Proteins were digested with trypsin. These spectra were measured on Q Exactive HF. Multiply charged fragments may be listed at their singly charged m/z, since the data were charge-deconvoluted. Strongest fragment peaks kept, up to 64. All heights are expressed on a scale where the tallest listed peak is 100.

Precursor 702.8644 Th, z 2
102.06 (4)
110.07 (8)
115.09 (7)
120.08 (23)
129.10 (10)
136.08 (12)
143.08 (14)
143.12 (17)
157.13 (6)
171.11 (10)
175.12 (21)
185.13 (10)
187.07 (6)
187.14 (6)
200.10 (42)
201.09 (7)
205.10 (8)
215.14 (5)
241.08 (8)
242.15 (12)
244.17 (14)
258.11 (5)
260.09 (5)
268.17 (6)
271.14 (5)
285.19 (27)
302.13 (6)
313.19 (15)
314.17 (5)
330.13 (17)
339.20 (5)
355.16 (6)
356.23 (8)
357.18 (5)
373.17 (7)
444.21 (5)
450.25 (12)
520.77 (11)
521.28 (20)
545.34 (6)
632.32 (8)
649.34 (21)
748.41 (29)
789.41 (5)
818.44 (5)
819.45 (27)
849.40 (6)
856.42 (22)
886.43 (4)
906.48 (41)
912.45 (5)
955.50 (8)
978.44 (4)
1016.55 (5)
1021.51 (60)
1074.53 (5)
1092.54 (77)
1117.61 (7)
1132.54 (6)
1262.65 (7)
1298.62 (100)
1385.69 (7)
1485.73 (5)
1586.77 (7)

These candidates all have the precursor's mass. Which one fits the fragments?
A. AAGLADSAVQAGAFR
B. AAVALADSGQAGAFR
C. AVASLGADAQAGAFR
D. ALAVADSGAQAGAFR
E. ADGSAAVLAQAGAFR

Final answer: A, AAGLADSAVQAGAFR. Matched b and y ion counts: 13 for A, 10 for B, 7 for C, 6 for D and 6 for E.

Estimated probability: 99%
Peak assignments: {"y1": 175.12, "y4": 450.25, "y5": 521.28, "y6": 649.34, "y7": 748.41, "y8": 819.45, "y9": 906.48, "y10": 1021.51, "y11": 1092.54, "y13": 1262.65, "b2": 143.08, "b3": 200.10, "b4": 313.19, "y6-NH3": 632.32, "y11-H2O": 1074.53, "a2": 115.09, "a4": 285.19, "int. GL-CO": 143.12, "int. LA-CO": 157.13, "int. GL": 171.11, "int. LA": 185.13, "int. AD": 187.07, "int. AGL": 242.15, "int. GLAD": 357.18, "int. DSAV": 373.17, "Imm-F": 120.08}